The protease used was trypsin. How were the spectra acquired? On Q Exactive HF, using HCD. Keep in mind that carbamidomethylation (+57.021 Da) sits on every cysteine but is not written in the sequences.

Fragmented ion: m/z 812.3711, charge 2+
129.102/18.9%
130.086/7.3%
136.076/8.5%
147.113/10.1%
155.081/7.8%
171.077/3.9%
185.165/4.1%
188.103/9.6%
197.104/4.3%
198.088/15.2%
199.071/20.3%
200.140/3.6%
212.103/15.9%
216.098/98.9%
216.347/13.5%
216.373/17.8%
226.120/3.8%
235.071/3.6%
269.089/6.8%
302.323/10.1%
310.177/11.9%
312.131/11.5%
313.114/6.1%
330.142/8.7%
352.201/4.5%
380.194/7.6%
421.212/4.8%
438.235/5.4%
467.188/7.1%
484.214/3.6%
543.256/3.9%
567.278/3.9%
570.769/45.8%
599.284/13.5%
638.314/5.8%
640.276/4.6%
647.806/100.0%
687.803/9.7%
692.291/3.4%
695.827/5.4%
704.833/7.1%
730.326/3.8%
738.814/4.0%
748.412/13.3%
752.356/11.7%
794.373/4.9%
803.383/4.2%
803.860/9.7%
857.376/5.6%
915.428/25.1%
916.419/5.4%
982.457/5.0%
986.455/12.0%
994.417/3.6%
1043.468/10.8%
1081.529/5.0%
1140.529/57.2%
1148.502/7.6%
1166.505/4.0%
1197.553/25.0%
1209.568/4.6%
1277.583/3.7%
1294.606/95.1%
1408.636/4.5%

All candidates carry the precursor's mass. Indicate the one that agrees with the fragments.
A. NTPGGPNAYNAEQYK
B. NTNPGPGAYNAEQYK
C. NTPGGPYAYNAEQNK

Answer B: NTNPGPGAYNAEQYK.

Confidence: high
Marked peaks: {"129.102": "y1-H2O", "130.086": "y1-NH3", "136.076": "Imm-Y", "147.113": "y1", "155.081": "internal PG", "188.103": "a2", "198.088": "b2-H2O", "199.071": "b2-NH3", "212.103": "internal NP", "216.098": "b2", "226.120": "internal PGA", "310.177": "y2", "312.131": "b3-H2O", "313.114": "b3-NH3", "330.142": "b3", "380.194": "internal PGPGA", "421.212": "y3-NH3", "438.235": "y3", "467.188": "b5-NH3", "484.214": "b5", "543.256": "internal PGPGAY", "567.278": "y4", "570.769": "y10++", "599.284": "y11++", "638.314": "y5", "647.806": "y12++", "695.827": "y13-H2O++", "704.833": "y13++", "752.356": "y6", "803.860": "prec-NH3++", "915.428": "y7", "986.455": "y8", "1043.468": "y9", "1140.529": "y10", "1197.553": "y11", "1277.583": "y12-NH3", "1294.606": "y12", "1408.636": "y13"}